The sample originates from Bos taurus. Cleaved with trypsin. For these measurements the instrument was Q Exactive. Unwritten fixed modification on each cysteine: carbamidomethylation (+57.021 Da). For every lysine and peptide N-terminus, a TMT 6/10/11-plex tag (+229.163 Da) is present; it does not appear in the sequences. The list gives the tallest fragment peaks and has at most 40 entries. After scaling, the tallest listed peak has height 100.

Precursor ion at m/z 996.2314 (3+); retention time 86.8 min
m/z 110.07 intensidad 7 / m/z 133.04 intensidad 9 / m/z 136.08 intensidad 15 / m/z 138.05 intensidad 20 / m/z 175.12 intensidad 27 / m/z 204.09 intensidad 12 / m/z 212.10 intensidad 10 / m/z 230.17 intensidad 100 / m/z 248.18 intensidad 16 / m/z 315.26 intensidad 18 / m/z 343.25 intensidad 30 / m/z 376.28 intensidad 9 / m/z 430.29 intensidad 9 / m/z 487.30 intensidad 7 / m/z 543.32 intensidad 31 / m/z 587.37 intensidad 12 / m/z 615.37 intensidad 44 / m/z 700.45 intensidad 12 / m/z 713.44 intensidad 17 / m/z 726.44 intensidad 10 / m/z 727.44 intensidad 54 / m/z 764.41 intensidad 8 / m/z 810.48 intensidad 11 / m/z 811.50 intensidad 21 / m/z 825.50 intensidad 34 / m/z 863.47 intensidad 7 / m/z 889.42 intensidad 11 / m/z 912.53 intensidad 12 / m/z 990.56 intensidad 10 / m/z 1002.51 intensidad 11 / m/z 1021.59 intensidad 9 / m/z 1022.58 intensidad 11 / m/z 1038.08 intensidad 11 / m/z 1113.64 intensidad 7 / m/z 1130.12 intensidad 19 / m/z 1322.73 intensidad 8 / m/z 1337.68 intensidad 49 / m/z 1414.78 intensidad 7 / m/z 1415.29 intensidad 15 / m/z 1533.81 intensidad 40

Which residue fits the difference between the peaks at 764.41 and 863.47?
For a gap of 99.06, the match is valine (V), with residue mass 99.07.

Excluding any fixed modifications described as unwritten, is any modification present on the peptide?
Nope.

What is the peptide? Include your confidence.
LSGQLPSPSKPVPFTEVLYNAQR, probability 0.99

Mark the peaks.
175.12 [y(1)] | 764.41 [y(6)] | 863.47 [y(7)] | 1337.68 [y(11)] | 1533.81 [y(13)] | 1038.08 [y(16)²⁺] | 1130.12 [y(18)²⁺] | 343.25 [b(1)] | 430.29 [b(2)] | 487.30 [b(3)] | 615.37 [b(4)] | 825.50 [b(6)] | 912.53 [b(7)] | 727.44 [b(10)²⁺] | 315.26 [a(1)] | 587.37 [a(4)] | 726.44 [internal PSPSK] | 136.08 [imm Y] | 230.17 [intact tag]